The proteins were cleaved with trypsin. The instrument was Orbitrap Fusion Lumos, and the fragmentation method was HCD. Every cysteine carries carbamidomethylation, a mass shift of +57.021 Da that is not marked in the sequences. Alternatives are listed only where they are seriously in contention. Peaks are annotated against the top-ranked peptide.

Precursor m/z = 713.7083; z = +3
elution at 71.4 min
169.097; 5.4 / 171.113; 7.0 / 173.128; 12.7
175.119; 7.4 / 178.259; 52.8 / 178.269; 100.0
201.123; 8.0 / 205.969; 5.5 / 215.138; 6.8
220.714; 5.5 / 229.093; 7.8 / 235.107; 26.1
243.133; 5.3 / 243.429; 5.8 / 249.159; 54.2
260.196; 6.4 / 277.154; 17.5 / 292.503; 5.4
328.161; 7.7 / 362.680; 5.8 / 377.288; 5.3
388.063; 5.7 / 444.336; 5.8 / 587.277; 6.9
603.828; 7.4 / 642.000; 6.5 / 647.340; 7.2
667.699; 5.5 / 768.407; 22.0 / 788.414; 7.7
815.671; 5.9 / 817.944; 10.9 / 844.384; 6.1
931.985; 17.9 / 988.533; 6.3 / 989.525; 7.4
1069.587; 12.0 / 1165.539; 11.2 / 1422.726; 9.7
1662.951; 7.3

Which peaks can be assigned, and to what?
249.159 → a2
260.196 → y2
277.154 → b2
328.161 → internal NNV
587.277 → b5-NH3
603.828 → y10(2+)
647.340 → y11(2+)
768.407 → y13(2+)
817.944 → y14(2+)
931.985 → y16(2+)
988.533 → y17(2+)
1069.587 → y9
1422.726 → y12

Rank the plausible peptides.
YLNNVIESHTEFIFATIK [0.99]

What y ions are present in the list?
y2, y9, y10, y11, y12, y13, y14, y16 and y17.

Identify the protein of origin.
Isoleucine--tRNA ligase, cytoplasmic (IARS1, A0A096P232, Papio anubis), residues 1179 to 1196.

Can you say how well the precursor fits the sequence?
Calc. m/z 713.7089, error -0.8 ppm.